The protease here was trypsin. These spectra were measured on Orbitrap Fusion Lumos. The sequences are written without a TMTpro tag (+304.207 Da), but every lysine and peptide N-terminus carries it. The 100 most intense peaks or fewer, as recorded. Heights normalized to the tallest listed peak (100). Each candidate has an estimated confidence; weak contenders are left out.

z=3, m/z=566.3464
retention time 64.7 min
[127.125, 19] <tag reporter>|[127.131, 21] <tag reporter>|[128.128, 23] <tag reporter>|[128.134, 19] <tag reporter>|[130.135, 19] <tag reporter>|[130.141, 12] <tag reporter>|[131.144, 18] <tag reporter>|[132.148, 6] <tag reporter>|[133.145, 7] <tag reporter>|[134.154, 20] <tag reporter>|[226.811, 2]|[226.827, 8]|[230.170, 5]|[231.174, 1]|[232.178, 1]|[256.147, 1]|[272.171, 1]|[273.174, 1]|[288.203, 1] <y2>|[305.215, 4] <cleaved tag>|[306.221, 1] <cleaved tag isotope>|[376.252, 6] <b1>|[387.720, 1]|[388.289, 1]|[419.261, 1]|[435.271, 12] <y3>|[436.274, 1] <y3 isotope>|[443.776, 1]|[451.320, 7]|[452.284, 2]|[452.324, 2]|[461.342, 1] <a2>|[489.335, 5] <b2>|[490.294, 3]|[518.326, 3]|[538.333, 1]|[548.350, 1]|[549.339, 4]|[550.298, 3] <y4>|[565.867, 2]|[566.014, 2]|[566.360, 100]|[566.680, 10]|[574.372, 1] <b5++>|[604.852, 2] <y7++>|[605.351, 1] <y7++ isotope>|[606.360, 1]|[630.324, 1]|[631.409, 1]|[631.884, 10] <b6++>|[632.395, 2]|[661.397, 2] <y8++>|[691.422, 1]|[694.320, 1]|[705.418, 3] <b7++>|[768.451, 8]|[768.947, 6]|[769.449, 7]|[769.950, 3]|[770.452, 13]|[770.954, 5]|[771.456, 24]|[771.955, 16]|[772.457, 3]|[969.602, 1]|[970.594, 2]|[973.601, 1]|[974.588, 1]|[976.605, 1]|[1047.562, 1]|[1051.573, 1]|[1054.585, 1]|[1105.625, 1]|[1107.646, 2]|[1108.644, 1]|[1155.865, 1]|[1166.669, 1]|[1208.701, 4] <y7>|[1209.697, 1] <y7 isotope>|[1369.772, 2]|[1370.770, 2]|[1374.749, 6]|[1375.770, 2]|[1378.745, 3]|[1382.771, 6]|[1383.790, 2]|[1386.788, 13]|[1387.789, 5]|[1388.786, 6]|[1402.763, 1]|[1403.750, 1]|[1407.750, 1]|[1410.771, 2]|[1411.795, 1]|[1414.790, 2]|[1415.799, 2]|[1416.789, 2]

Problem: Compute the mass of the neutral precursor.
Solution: 1696.017 Da; that is (m/z − 1.00728) times 3.

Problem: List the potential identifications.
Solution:
  ALPKEDFLR: confident

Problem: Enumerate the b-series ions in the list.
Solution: b1, b2, b5, b6 and b7.

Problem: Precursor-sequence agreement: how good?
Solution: The m/z should be 566.3462 in theory, so the error is +0.3 ppm.

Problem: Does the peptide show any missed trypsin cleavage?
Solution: Cleavage was missed after K4, for a total of 1.